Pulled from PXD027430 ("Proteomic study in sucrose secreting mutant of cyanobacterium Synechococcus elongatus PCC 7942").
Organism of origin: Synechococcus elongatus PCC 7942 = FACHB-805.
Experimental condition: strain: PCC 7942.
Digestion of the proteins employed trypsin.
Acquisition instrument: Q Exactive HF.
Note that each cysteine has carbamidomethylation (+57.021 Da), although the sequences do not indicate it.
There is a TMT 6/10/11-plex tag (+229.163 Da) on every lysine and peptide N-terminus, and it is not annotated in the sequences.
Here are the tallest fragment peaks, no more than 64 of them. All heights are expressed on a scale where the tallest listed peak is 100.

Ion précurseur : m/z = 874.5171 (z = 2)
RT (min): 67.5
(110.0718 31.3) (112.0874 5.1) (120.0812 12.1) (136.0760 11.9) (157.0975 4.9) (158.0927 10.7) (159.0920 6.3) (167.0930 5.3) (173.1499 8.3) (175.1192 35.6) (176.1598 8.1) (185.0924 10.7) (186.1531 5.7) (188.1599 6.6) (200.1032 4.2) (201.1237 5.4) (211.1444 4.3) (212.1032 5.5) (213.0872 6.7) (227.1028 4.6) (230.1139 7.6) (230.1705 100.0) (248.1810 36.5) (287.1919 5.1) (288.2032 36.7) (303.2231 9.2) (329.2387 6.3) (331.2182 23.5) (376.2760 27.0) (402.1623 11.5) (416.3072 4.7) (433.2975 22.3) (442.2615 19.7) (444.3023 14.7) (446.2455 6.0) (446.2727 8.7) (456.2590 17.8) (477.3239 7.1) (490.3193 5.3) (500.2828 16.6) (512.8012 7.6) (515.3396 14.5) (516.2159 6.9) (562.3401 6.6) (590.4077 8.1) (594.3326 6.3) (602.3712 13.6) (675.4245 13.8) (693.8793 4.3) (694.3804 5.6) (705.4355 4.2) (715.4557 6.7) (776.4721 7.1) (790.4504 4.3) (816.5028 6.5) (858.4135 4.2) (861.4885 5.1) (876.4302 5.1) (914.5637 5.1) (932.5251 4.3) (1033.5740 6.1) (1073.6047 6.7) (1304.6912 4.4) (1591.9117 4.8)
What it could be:
- TLASLTAADLEGK (0.99)
Modified residues: only the fixed ones
Formula: C71[13C]8H136N16[15N]2O25
Calculated mass: 1747.0133 Da
Intensity explained: 39%
Bond coverage: 12 of 12
Ion assignments: whole tag = 230.17; a_1 = 303.22; b_1 = 331.22; y_1 = 376.28; a_2 = 416.31; y_2 = 433.30; b_2 = 444.30; b_3 = 515.34; y_3 = 562.34; b_4 = 602.37; y_4 = 675.42; b_5 = 715.46; y_5 = 790.45; b_6 = 816.50; y_6 = 861.49; y_7 = 932.53; y_8 = 1033.57; b_9 = 1073.60